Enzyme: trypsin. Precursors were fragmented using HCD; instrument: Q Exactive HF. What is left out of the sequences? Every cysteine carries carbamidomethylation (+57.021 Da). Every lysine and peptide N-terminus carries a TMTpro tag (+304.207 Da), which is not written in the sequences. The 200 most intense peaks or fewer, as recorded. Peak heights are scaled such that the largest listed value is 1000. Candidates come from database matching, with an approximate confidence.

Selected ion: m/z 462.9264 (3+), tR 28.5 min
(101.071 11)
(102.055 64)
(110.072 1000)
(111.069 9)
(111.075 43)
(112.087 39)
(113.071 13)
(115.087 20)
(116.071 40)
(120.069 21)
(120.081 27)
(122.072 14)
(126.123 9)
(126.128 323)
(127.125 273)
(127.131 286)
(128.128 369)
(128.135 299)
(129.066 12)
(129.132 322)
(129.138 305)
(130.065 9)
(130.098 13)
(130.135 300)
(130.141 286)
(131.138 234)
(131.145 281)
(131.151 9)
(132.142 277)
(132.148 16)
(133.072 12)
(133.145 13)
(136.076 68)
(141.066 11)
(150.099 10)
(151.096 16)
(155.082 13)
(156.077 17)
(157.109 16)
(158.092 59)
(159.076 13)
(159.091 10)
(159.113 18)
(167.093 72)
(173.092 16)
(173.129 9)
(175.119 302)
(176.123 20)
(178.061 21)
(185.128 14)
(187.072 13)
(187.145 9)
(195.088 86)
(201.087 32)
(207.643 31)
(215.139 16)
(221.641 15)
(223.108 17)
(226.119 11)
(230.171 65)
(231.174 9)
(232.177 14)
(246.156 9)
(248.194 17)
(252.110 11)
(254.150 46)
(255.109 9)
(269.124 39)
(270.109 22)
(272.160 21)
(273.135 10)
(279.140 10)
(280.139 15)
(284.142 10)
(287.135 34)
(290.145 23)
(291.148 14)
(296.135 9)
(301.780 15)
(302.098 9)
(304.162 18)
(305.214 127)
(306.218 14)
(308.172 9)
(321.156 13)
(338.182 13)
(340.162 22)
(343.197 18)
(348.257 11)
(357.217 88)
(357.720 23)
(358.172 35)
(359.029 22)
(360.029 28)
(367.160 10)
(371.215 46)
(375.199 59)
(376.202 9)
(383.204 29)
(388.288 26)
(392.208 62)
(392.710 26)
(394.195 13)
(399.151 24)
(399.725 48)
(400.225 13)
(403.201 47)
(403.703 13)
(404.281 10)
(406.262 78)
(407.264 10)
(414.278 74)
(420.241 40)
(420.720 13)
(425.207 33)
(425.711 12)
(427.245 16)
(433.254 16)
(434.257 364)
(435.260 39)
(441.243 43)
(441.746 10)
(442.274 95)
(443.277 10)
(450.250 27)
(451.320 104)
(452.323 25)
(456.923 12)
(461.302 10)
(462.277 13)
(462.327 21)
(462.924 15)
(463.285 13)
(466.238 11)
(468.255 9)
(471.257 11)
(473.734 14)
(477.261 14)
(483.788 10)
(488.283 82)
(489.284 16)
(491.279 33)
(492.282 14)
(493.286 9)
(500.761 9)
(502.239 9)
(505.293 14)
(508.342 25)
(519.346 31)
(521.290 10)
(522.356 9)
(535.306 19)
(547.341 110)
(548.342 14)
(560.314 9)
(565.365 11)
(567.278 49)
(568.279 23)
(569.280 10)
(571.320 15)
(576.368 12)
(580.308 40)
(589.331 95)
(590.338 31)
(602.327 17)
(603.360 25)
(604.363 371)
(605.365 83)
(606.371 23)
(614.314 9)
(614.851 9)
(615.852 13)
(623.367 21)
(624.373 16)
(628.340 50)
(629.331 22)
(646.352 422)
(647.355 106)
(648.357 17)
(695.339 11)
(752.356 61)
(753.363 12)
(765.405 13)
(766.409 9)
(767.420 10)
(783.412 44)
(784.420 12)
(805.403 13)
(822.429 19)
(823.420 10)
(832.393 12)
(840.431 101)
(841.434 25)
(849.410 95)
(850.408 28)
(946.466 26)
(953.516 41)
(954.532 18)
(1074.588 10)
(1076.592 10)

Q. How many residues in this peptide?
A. 10 residues in total.

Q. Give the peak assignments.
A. 175.119: y1, 304.162: y2, 375.199: y3, 488.283: y4, 589.331: y5, 646.352: y6, 783.412: y7, 392.208: y7++, 840.431: y8, 420.720: y8++, 953.516: y9, 477.261: y9++, 434.257: b1, 547.341: b2, 604.363: b3, 371.215: b4++, 399.725: b5++, 450.250: b6++, 157.109: y1-H2O, 158.092: y1-NH3, 287.135: y2-NH3, 358.172: y3-NH3, 471.257: y4-NH3, 571.320: y5-H2O, 628.340: y6-H2O, 629.331: y6-NH3, 765.405: y7-H2O, 383.204: y7-H2O++, 822.429: y8-H2O, 468.255: y9-H2O++, 441.243: b6-H2O++, 406.262: a1, 519.346: a2, 576.368: a3, 456.923: precursor-H2O+++, 462.924: precursor+++, 141.066: int(GT-H2O), 159.076: int(GT), 167.093: int(GH-CO), 173.092: int(AE-CO), 185.128: int(LA), 187.145: int(TL-CO), 195.088: int(GH), 201.087: int(AE), 215.139: int(TL), 252.110: int(GHG), 254.150: int(GTL-H2O), 272.160: int(GTL), 296.135: int(HGT), 308.172: int(IGH), 343.197: int(GTLA), 102.055: imm(E), 110.072: imm(H), 112.087: imm(R-NH3), 305.214: cleaved tag, 126.123: reporter, 126.128: reporter, 127.125: reporter, 127.131: reporter, 128.128: reporter, 128.135: reporter, 129.132: reporter, 129.138: reporter, 130.135: reporter, 130.141: reporter, 131.138: reporter, 131.145: reporter, 131.151: reporter, 132.142: reporter, 132.148: reporter, 133.145: reporter, 111.075: imm(H) isotope, 176.123: y1 isotope, 306.218: cleaved tag isotope, 376.202: y3 isotope, 392.710: y7++ isotope, 400.225: b5++ isotope, 407.264: a1 isotope, 435.260: b1 isotope, 441.746: b6-H2O++ isotope, 489.284: y4 isotope, 548.342: b2 isotope, 590.338: y5 isotope, 605.365: b3 isotope, 606.371: b3 2nd isotope, 647.355: y6 isotope, 648.357: y6 2nd isotope, 766.409: y7-H2O isotope, 784.420: y7 isotope, 841.434: y8 isotope

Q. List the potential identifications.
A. EIGHGTLAER - 0.99

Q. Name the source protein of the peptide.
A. Polyribonucleotide nucleotidyltransferase 1, chloroplastic (PNP1, Q8GZQ3), residues 533 to 542; number of other genes with the same peptide: 2.

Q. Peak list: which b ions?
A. b1, b2, b3, b4, b5 and b6.